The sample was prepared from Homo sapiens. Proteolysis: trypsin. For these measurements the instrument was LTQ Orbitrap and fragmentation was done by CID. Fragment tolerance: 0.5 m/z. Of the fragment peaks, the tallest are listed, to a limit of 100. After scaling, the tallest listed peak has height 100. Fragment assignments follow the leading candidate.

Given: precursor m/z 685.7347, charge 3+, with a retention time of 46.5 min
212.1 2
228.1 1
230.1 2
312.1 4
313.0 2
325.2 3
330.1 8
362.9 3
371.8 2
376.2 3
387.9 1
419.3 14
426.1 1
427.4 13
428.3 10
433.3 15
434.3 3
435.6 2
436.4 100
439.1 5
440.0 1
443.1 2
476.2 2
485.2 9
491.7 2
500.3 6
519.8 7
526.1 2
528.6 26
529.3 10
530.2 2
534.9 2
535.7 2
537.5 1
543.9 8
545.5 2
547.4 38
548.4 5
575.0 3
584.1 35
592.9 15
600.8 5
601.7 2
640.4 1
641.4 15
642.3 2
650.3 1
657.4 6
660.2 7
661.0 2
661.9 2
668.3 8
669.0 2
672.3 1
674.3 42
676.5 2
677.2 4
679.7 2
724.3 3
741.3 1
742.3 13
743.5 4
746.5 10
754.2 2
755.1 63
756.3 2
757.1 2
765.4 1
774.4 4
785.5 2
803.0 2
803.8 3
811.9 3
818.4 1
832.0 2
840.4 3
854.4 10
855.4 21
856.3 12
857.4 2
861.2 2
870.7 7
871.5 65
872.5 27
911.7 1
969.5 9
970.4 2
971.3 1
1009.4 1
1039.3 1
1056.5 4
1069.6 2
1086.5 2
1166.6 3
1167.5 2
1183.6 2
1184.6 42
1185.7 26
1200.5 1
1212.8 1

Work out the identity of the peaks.
| m/z | ion |
|---|---|
| 376.2 | y1 +K[TMT6plex] |
| 433.3 | y2 +G |
| 547.4 | y3 +N |
| 774.4 | y5 +NI |
| 871.5 | y6 +P |
| 436.4 | y6^2+ |
| 543.9 | y8^2+ +SQ |
| 600.8 | y9^2+ +N |
| 657.4 | y10^2+ +I |
| 742.3 | b5 |
| 855.4 | b6 +I |
| 969.5 | b7 +N |
| 485.2 | b7^2+ |
| 1056.5 | b8 +S |
| 528.6 | b8^2+ |
| 1184.6 | b9 +Q |
| 592.9 | b9^2+ |
| 755.1 | b12^2+ +PNI |
| 854.4 | y6-17 |
| 1183.6 | y9-17 |
| 724.3 | b5-18 |
| 519.8 | b8-18^2+ |
| 584.1 | b9-18^2+ |
| 330.1 | a1 |
| 641.4 | b4 or b10^2+ |
| 434.3 | y2 isotope |
| 548.4 | y3 isotope |
| 743.5 | b5 isotope |
| 856.3 | b6 isotope |
| 872.5 | y6 isotope |
| 970.4 | b7 isotope |
| 1185.7 | b9 isotope |

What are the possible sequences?
[TMT6plex]-QGILTINSQPNINGK[TMT6plex]
How sure: very high

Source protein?
Methylenetetrahydrofolate reductase (NADPH) (MTHFR, P42898), residues 477 to 491.

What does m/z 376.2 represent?
The ion y1 accounts for m/z 376.2: the last residue (K), charge 1+.

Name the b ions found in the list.
b5, b6, b7, b8, b9 and b12.

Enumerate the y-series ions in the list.
y1, y2, y3, y5, y6, y8, y9 and y10.